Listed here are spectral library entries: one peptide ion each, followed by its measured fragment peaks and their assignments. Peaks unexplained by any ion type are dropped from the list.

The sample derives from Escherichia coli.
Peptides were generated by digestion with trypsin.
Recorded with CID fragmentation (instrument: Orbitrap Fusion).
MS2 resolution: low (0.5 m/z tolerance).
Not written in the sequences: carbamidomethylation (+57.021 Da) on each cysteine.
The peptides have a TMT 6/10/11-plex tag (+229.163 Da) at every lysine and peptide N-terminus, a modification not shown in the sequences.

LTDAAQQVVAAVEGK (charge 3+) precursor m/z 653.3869
376.26[243] "y1"
377.38[48] "y1 M+1"
433.31[639] "y2"
434.32[192] "y2 M+1"
451.74[27] "y7++"
528.74[80] "b8++"
562.27[304] "y3"
563.20[121] "y3 M+1"
578.61[349] "b9++"
614.18[1000] "b10++"
661.39[43] "y4"
698.80[570] "b12++"
732.39[41] "y5"
763.71[710] "b13++"
792.23[340] "b14++"
803.44[34] "y6"
829.50[24] "b6"
1056.60[46] "b8"
1057.68[36] "b8 M+1"
Certainty: 0.99